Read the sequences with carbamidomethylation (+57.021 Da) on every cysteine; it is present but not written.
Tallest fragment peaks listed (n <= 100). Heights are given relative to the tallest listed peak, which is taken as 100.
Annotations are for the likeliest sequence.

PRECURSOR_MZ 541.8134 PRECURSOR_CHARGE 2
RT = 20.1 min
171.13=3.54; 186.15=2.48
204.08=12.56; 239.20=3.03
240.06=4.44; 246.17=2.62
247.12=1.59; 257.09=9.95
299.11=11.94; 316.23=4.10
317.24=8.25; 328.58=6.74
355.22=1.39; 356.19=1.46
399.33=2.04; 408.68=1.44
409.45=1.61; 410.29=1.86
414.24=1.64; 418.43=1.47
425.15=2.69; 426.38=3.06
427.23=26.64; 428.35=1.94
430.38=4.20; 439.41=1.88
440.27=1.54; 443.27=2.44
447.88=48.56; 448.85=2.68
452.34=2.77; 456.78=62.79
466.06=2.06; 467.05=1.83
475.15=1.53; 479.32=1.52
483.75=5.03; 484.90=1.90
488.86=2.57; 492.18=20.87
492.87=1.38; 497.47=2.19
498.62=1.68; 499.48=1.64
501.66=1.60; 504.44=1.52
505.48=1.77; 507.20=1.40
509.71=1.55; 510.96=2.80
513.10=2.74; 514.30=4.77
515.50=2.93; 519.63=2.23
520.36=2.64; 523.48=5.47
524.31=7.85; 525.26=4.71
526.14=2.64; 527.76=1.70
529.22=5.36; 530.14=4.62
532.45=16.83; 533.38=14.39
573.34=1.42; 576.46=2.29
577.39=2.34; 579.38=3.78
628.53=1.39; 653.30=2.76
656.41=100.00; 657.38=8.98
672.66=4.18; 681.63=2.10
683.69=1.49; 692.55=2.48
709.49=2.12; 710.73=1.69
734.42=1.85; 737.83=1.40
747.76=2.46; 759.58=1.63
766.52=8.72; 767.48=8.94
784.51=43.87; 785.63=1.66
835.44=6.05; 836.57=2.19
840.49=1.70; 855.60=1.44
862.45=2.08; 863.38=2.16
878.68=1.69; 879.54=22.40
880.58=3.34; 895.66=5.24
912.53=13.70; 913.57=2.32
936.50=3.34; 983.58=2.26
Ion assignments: 204.08 -> y2 +GK, 317.24 -> y3 +I, 430.38 -> y4 +L, 656.41 -> y6 +PE, 784.51 -> y7 +Q, 912.53 -> y8 +Q, 456.78 -> y8²⁺, 983.58 -> y9 +A, 492.18 -> y9²⁺, 171.13 -> b2 +VA, 299.11 -> b3 +Q, 427.23 -> b4 +Q, 524.31 -> b5 +P, 653.30 -> b6 +E, 766.52 -> b7 +L, 879.54 -> b8 +I, 936.50 -> b9 +G, 186.15 -> y2-H2O, 767.48 -> y7-NH3, 447.88 -> y8-H2O²⁺, 862.45 -> b8-NH3, 399.33 -> a4, 428.35 -> b4 13C, 657.38 -> y6 13C, 785.63 -> y7 13C, 880.58 -> b8 13C, 913.57 -> y8 13C
Assignment: VAQQPELIGK
Chance of being right: 0.99
Molecular formula: C48H83N13O15; Monoisotopic mass: 1081.6132 Da; Explained intensity: 67%; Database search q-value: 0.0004; Specificity: one end was not made by the enzyme; Residues whose order the peaks leave open: none

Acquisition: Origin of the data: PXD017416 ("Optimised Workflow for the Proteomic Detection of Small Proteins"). The material is from Bacillus subtilis subsp. subtilis str. 168. The sample: strain: 168 trp+; material: cells (intracellular proteins); extract: Lys-C digest; method: LTQ Orbitrap Elite, CID. Fragmentation: CID. Expect fragment mass errors of up to 0.5 m/z.